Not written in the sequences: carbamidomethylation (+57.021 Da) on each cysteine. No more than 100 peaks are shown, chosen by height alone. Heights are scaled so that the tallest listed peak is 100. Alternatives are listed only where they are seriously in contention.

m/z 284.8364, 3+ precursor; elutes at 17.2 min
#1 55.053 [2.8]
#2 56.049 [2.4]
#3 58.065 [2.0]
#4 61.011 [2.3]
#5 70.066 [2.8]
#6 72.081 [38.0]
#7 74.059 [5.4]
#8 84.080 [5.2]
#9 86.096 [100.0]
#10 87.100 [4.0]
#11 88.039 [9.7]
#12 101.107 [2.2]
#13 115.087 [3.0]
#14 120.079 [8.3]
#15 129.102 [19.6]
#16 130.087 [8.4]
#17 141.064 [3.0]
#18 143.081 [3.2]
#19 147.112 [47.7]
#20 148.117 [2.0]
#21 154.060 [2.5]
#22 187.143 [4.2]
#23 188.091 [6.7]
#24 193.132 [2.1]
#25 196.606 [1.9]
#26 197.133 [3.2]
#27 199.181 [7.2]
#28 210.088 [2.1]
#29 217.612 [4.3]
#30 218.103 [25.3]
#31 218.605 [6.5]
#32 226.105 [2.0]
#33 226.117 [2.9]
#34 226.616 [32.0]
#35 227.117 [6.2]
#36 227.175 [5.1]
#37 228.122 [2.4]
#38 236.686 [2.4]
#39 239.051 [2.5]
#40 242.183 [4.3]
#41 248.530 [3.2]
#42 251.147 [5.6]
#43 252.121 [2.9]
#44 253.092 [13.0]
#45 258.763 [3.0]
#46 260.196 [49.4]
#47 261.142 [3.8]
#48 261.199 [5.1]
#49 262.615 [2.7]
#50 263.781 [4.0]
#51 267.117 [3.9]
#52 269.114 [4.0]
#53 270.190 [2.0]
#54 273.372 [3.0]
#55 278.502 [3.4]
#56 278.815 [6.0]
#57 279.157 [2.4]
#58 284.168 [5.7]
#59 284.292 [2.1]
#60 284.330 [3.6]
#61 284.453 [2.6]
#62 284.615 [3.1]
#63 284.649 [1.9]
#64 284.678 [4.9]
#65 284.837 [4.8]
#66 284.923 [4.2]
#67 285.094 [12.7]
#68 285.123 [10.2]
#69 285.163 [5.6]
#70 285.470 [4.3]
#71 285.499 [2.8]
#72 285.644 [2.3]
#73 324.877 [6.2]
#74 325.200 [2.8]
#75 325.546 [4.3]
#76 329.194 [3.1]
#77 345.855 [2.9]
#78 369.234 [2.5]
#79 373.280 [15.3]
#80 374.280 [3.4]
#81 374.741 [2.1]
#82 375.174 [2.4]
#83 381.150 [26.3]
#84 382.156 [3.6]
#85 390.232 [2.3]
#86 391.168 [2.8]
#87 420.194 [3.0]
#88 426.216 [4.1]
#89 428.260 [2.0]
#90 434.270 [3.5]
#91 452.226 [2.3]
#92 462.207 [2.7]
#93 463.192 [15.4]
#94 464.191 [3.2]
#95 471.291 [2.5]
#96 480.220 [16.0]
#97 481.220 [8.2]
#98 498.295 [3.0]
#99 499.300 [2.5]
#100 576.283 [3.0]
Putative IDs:
- DHQVLIK, probable
Mods: none | Chemical formula: C38H65N11O11 | Explained intensity: 59% | Bond coverage: 6 of 6 | Protein: Quinone oxidoreductase (CRYZ, Q08257) | Species: Homo sapiens | Precursor neutral mass: 851.487 Da
Assigned peaks: 72.081 Imm-V, 74.059 y1++, 84.080 Imm-K-NH3, 86.096 Imm-L/I, 87.100 Imm-L/I isotope, 88.039 a1, 101.107 Imm-K, 129.102 y1-H2O, 130.087 y1-NH3, 147.112 y1, 148.117 y1 isotope, 187.143 y3++, 199.181 int. LI-CO, 227.175 int. LI, 253.092 b2, 260.196 y2, 261.199 y2 isotope, 279.157 precursor-NH3+++, 284.837 precursor+++, 369.234 y6++, 373.280 y3, 374.280 y3 isotope, 381.150 b3, 382.156 b3 isotope, 452.226 a4, 462.207 b4-H2O, 463.192 b4-NH3, 464.191 b4-NH3 isotope, 480.220 b4, 481.220 b4 isotope, 576.283 b5-NH3

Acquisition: The sample was sourced from Homo sapiens. Sample details: material: kidney explant tissue (formalin-fixed paraffin-embedded); clinical group: diabetic kidney disease. The protease here was trypsin. Spectra from 6550 iFunnel Q-TOF LC/MS, fragmentation method CID.